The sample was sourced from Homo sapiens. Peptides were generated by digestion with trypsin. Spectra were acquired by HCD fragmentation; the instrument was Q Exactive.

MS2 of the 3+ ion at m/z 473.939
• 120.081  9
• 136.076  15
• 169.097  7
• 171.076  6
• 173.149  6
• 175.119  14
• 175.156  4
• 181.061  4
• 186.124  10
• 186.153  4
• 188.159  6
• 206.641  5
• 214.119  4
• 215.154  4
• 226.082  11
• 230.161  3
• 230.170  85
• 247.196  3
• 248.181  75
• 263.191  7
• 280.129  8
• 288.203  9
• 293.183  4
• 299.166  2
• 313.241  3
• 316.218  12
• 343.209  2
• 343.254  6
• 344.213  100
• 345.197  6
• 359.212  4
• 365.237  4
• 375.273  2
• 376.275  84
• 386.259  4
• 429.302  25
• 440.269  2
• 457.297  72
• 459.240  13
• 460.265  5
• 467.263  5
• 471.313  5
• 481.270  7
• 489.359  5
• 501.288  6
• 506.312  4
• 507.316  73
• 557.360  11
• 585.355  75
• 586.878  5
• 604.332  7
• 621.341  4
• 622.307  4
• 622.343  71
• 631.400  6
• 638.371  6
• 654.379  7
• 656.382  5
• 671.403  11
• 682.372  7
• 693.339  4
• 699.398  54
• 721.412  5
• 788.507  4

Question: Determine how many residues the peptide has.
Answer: 8 residues.

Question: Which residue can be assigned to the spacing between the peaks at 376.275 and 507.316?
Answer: Taking the difference yields 131.041, in agreement with methionine (M), residue mass 131.040.

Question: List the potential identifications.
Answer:
* (+229.16)-NLQNVDMK(+229.16) | 0.99

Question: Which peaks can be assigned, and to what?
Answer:
- internal-NV-CO, 186.124
- internal-NV, 214.119
- cleaved tag, 230.170
- a1, 316.218
- b1, 344.213
- y1, 376.275
- a2, 429.302
- b2-NH3, 440.269
- b2, 457.297
- y2, 507.316
- a3, 557.360
- b3, 585.355
- y3-H2O, 604.332
- y3, 622.343
- a4, 671.403
- b4-NH3, 682.372
- b4, 699.398
- y4, 721.412

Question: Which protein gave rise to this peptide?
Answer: CD44 antigen (CD44, P16070), residues 732 to 739.

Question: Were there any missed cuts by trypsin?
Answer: There are none.

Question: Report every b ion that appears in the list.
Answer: b1, b2, b3 and b4.

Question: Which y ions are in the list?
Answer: y1, y2, y3 and y4.